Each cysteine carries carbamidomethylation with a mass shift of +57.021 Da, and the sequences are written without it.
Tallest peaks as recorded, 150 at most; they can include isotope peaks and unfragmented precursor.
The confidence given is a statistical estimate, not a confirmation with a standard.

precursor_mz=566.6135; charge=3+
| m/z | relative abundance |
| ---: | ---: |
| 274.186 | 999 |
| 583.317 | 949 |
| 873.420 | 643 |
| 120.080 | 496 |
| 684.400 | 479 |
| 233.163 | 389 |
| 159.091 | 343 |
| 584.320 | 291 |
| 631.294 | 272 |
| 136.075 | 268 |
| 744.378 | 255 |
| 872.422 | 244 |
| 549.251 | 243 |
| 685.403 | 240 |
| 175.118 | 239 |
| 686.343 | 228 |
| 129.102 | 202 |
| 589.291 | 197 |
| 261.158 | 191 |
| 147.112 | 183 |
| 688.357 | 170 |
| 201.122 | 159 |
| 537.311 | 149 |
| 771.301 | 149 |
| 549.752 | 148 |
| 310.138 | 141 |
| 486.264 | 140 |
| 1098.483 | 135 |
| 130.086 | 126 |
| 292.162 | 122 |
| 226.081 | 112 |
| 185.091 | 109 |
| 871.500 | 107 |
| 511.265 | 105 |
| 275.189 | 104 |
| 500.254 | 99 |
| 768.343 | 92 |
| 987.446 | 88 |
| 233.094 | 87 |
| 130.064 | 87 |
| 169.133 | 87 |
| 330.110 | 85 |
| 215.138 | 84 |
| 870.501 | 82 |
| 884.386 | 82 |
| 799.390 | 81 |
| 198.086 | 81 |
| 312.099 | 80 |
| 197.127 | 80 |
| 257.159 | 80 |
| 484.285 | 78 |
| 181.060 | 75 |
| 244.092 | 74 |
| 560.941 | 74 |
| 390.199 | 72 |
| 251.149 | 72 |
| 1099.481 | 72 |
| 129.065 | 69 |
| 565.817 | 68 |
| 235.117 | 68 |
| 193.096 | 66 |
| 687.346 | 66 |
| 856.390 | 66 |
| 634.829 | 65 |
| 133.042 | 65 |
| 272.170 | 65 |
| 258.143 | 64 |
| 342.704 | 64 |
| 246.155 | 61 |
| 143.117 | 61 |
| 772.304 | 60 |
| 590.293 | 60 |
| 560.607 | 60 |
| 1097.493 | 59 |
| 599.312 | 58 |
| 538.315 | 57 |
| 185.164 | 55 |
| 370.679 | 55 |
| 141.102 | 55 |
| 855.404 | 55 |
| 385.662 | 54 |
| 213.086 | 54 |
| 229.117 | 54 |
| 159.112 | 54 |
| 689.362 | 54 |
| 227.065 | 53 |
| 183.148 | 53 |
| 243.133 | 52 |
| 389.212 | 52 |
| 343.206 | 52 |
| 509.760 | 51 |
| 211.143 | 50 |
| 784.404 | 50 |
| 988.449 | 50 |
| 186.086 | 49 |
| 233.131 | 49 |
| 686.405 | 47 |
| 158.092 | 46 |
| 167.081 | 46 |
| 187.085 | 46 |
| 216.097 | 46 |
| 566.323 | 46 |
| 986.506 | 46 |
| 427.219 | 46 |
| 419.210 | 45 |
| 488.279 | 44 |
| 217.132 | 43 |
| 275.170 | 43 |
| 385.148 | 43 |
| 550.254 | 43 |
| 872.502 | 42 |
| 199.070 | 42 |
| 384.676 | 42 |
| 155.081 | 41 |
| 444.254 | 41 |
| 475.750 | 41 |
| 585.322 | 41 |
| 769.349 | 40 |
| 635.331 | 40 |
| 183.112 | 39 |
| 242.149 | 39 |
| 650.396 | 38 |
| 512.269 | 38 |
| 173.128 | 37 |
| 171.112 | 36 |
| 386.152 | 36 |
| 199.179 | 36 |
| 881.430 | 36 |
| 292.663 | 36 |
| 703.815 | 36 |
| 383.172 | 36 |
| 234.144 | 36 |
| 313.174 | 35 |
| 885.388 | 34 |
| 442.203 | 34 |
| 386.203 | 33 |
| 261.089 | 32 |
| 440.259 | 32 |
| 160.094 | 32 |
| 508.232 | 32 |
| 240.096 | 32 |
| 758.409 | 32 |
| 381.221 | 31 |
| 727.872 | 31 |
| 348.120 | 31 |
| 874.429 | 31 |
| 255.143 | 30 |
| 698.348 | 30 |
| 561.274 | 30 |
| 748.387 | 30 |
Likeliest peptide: QDWSDRIVDPPDVR
Estimated confidence: 99%
Modifications: none
Chemical formula: C73H112N22O25
Monoisotopic mass: 1696.8169 Da
Precursor error: +1.0 ppm
Matched intensity: 35%
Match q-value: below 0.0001
Source protein: Envoplakin a (evpla, A0A671YGU6)
Taxon: Sparus aurata
Order taken from the database: Q1-D2, S4-V8
Assignments: 158.09 (y1-NH3) | 159.09 (imm(W)) | 160.09 (imm(W) isotope) | 175.12 (y1) | 216.10 (a2) | 226.08 (b2-H2O) | 227.07 (b2-NH3) | 244.09 (b2) | 257.16 (y2-NH3) | 274.19 (y2) | 275.19 (y2 isotope) | 292.16 (y5^2) | 292.66 (y5^2 isotope) | 310.14 (int DPP) | 385.66 (b6-H2O^2) | 389.21 (y3) | 442.20 (b7-H2O^2) | 484.29 (int DRIV) | 486.26 (y4) | 549.25 (b9-H2O^2) | 549.75 (b9-H2O^2 isotope) | 550.25 (b9-H2O^2 2nd isotope) | 560.61 (p-H2O^3) | 560.94 (p-H2O^3 isotope) | 561.27 (p-H2O^3 2nd isotope) | 583.32 (y5) | 584.32 (y5 isotope) | 585.32 (y5 2nd isotope) | 634.83 (y11^2) | 635.33 (y11^2 isotope) | 698.35 (y6) | 703.82 (b12-H2O^2) | 727.87 (y12^2) | 771.30 (b6-NH3) | 772.30 (b6-NH3 isotope) | 884.39 (b7-NH3) | 885.39 (b7-NH3 isotope) | 1097.49 (b9-H2O) | 1098.48 (b9-NH3) | 1099.48 (b9-NH3 isotope)

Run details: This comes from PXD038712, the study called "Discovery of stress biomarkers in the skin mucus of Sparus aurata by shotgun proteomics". The material is from Sparus aurata. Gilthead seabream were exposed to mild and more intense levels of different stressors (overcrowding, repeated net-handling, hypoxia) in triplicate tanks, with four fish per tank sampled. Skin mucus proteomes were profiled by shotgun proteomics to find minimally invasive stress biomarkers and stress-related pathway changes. Conditions of this sample: material: skin mucus; treatment: hypoxia. The digestion used trypsin. These spectra were measured on Q Exactive.